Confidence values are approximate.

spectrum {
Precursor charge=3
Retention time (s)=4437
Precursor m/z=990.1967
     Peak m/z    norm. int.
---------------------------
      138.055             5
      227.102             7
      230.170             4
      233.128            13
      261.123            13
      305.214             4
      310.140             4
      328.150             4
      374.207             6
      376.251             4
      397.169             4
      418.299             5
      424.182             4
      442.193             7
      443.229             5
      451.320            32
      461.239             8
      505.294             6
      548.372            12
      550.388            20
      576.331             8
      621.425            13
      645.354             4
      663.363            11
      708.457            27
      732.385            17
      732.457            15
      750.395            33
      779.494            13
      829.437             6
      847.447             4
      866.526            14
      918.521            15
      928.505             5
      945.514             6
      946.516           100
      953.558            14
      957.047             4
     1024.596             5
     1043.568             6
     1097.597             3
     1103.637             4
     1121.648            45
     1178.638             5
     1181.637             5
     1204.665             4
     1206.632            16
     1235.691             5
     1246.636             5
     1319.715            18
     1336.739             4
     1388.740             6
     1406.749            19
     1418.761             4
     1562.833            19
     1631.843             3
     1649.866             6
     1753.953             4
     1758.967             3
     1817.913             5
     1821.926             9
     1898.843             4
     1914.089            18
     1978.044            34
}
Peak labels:
PE internal	227.102
PY-CO internal	233.128
PY internal	261.123
intact tag	305.214
PET-H2O internal	310.140
PET internal	328.150
PYL internal	374.207
b1	376.251
PETN internal	442.193
y1	451.320
PYLS internal	461.239
b2	505.294
y2	550.388
b3	576.331
y3	621.425
b4-H2O	645.354
b4	663.363
y4	708.457
b5-H2O	732.385
b5	750.395
y5	779.494
b6-H2O	829.437
b6	847.447
y6	866.526
a7	918.521
b7-H2O	928.505
b7	946.516
y7	953.558
y8	1024.596
b8	1043.568
y9-H2O	1103.637
y9	1121.648
a9	1178.638
b9	1206.632
y10	1235.691
b10	1319.715
y11	1336.739
b11-H2O	1388.740
b11	1406.749
y13	1562.833
y14-H2O	1631.843
y14	1649.866
Proposed peptide: (+304.21)-AEASSPVPYLSPETNPASSASAVK(+304.21)
Posterior probability: 99%
Next best: none
Error: -0.1 ppm
Backbone bonds with an ion: 22 of 23
Observed mass: 2967.568 Da

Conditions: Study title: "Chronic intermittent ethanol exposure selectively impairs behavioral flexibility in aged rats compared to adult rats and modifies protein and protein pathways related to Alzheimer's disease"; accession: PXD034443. The sample was taken from Rattus norvegicus. The sample: material: hippocampus; time: young adult (8 weeks old at start); tmt mix: ethanol gavage and water gavage rats; fraction: 24. Protein cleavage by trypsin. MS used: Q Exactive HF.